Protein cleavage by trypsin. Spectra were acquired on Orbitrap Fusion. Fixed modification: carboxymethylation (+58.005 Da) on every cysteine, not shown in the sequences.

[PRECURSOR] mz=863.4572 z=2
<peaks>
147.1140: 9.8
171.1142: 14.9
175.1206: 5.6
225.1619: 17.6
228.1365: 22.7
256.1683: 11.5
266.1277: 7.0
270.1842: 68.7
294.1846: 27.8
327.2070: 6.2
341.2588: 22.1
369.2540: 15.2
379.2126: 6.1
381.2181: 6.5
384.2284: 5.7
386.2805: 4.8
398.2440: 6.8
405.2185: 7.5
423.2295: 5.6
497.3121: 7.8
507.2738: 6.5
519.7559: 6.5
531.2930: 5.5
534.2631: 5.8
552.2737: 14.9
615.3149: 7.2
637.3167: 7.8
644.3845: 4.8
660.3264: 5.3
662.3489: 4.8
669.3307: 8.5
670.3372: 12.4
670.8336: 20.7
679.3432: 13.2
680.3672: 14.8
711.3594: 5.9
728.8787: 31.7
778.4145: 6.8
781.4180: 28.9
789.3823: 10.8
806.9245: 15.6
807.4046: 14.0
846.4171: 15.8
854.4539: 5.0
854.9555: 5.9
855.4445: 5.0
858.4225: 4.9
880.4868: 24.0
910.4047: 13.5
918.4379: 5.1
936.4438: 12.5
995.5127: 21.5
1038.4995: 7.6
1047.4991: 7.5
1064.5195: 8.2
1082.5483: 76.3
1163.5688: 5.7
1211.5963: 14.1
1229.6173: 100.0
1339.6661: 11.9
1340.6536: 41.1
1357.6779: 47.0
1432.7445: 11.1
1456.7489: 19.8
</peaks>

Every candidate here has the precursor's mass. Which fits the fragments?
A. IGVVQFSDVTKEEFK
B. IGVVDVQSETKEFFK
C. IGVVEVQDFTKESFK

Option A: IGVVQFSDVTKEEFK. Matched ions (b and y): 23 for A, 12 for B and 13 for C.

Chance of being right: 0.99
Labelled peaks: 1229.62: y10 | 1082.55: y9 | 270.18: b3 | 1357.68: y11 | 1340.65: y11-NH3 | 728.88: y12 2+ | 781.42: y6 | 294.18: y2 | 880.49: y7 | 228.14: internal-VQ | 341.26: a4 | 995.51: y8 | 670.83: y11-NH3 2+ | 1456.75: y12 | 806.92: y14 2+ | 369.25: b4 | 171.11: b2 | 552.27: y4 | 680.37: y5 | 679.34: y11 2+ | 670.34: y11-H2O 2+ | 1339.67: y11-H2O | 256.17: internal-GVV | 1432.74: b13 | 147.11: y1 | 497.31: b5 | 405.22: y3-H2O | 615.31: y10 2+ | 778.41: y13 2+ | 327.21: internal-VVQ | 854.96: parent-NH3 2+ | 534.26: y4-H2O | 384.23: internal-GVVQ | 423.23: y3 | 854.45: parent-H2O 2+ | 644.38: b6